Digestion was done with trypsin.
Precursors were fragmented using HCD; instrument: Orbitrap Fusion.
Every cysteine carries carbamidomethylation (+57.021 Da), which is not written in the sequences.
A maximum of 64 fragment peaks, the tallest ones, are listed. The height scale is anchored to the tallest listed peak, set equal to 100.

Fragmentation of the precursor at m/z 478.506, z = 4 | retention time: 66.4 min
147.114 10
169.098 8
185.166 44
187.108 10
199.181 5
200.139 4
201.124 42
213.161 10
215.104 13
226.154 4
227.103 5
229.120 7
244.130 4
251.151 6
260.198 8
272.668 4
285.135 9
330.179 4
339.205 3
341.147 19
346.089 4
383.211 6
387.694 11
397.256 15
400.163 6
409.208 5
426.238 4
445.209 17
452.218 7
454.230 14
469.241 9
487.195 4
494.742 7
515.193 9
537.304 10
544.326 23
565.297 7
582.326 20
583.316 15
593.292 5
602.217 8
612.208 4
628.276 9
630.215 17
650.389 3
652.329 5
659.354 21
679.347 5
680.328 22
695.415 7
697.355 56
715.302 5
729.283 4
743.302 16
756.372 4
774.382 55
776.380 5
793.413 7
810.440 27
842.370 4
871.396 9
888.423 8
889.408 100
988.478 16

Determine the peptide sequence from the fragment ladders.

With a charge of 4+, the precursor at m/z 478.506 amounts to 1909.995 Da as a neutral molecule.

Beginning at water plus a proton (19.018), read the y ions from the C-terminus:
y1 147.114: +128.096 = K
y2 260.198: +113.084 = L/I
y3 397.256: +137.058 = H
y4 544.326: +147.070 = F
y5 659.354: +115.028 = D
y6 774.382: +115.028 = a gap consistent with D
y7 889.408: +115.026 = D
y8 988.478: +99.070 = V
From: last y ion; to: whole peptide (MH+); difference: 922.52 = an unassigned stretch

b ions read from the N-terminal end; the starting point is a proton (1.007):
b2 229.120: +228.113 = a gap consistent with D + L/I, or E + V, or M + P
b 583.316: +354.196 = an unassigned stretch
b 697.355: +114.039 = N
b 810.440: +113.085 = L/I

Between the cleavages of b 810.440 and y 988.478, by the precursor mass: 113.09 = L/I

Together the steps give [228.113 Da][354.196 Da]NLLVD[115.028 Da]DFHLK, with each open stretch written as its mass. Mass does not tell L from I, so L stands for either.

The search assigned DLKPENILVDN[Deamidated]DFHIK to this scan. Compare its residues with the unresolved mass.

DL weighs 228.111, for the gap of 228.113.
KPE weighs 354.190, for the gap of 354.196.
N[Deamidated] weighs 115.027, for the gap of 115.028.
Calculated mass 1909.979 Da; observed 1909.995 Da.

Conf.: firm, 99%
Fragment ions:
147.11,y1
260.20,y2
397.26,y3
544.33,y4
272.67,y4 2+
659.35,y5
330.18,y5 2+
774.38,y6
387.69,y6 2+
889.41,y7
445.21,y7 2+
988.48,y8
494.74,y8 2+
229.12,b2
583.32,b5
697.36,b6
810.44,b7
756.37,y6-H2O
871.40,y7-H2O
339.21,b3-H2O
565.30,b5-H2O
679.35,b6-H2O
680.33,b6-NH3
793.41,b7-NH3
201.12,a2
185.17,internal LV-CO
187.11,internal VD-CO
213.16,internal LV
215.10,internal VD
226.15,internal KP
227.10,internal PE
251.15,internal HI
285.14,internal FH
341.15,internal PEN
346.09,internal DN[Deamidated]D
400.16,internal DFH
454.23,internal PENI
469.24,internal KPEN
515.19,internal N[Deamidated]DFH